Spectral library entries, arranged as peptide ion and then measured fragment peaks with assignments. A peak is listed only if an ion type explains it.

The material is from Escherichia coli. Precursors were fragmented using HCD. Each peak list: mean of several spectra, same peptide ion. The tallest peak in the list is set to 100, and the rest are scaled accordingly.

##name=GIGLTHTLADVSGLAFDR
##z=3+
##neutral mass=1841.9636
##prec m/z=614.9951
peak;Ion m/z;int;label
1;143.119;87;a2
2;157.134;10;LA-CO internal
3;158.093;6;y1-NH3
4;169.098;10;VS-H2O internal
5;175.120;60;y1
6;185.129;8;LA internal
7;187.109;16;VS internal
8;226.120;24;VSG-H2O internal
9;228.135;10;b3
10;242.151;5;GLA internal
11;244.130;7;VSG internal
12;258.146;10;SGL internal
13;273.121;8;y2-NH3
14;290.147;7;y2
15;409.220;6;GLTH internal
16;420.188;7;y3-NH3
17;437.216;41;y3
18;490.265;7;b10++
19;508.254;87;y4
20;579.327;7;b6
21;621.339;23;y5
22;678.360;74;y6
23;692.360;7;y13-H2O++
24;747.378;6;y7-H2O
25;765.391;100;y7
26;775.447;5;b8-H2O
27;793.457;8;b8
28;827.934;6;y16-H2O++
29;836.940;7;y16++
30;961.512;9;b10-H2O
31;979.521;62;b10
32;1050.528;12;y10
33;1078.592;10;b11
34;1163.609;8;y11
35;1204.635;6;b13-H2O
36;1222.647;11;b13
37;1264.658;8;y12
END
Assignment confidence: almost certain

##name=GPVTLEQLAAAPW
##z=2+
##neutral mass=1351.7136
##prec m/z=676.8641
peak;Ion m/z;int;label
1;127.087;1;a2
2;141.102;2;AP-CO internal
3;155.081;4;b2
4;159.092;1;immonium W
5;169.096;3;AP internal
6;169.133;3;PV-CO internal
7;185.128;1;LA internal
8;187.144;2;TL-CO internal
9;197.129;2;PV internal
10;205.097;11;y1
11;215.139;2;TL internal
12;226.154;2;a3
13;254.150;3;b3
14;280.165;2;PVT-H2O internal
15;298.176;1;PVT internal
16;302.149;100;y2
17;337.188;2;b4-H2O
18;355.200;2;b4
19;373.188;6;y3
20;450.273;2;b5-H2O
21;472.242;2;TLEQ internal
22;540.304;2;PVTLE internal
23;579.314;2;b6-H2O
24;597.325;1;b6
25;668.362;2;PVTLEQ internal
26;725.383;2;b7
27;820.447;1;b8-H2O
28;838.464;3;b8
29;892.481;1;b9-NH3
30;909.500;3;b9
31;962.536;1;b10-H2O
32;980.536;3;b10
END
Assignment confidence: almost certain

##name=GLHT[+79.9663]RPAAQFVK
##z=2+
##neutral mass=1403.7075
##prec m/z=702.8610
peak;Ion m/z;int;label
1;110.072;35;immonium H
2;120.081;21;immonium F
3;129.102;43;y1-H2O
4;130.086;21;y1-NH3
5;147.113;41;y1
6;246.181;18;y2
7;290.161;6;b3-H2O
8;308.172;9;b3
9;391.208;7;b4-H3PO4
10;393.250;9;y3
11;457.751;18;b9-H3PO4++
12;506.740;29;b9++
13;531.286;23;b10-H3PO4++
14;547.309;8;b5-H3PO4
15;568.820;12;y10-H3PO4++
16;580.274;17;b10++
17;580.820;9;b11-H3PO4++
18;629.807;5;b11++
19;645.292;6;b5
20;653.872;100;precursor-H3PO4++
21;760.435;10;y7
22;914.495;11;b9-H3PO4
23;916.534;6;y8
24;999.573;10;y9-H3PO4
25;1012.472;7;b9
26;1061.563;11;b10-H3PO4
27;1159.537;6;b10
28;1160.634;7;b11-H3PO4
END
Assignment confidence: almost certain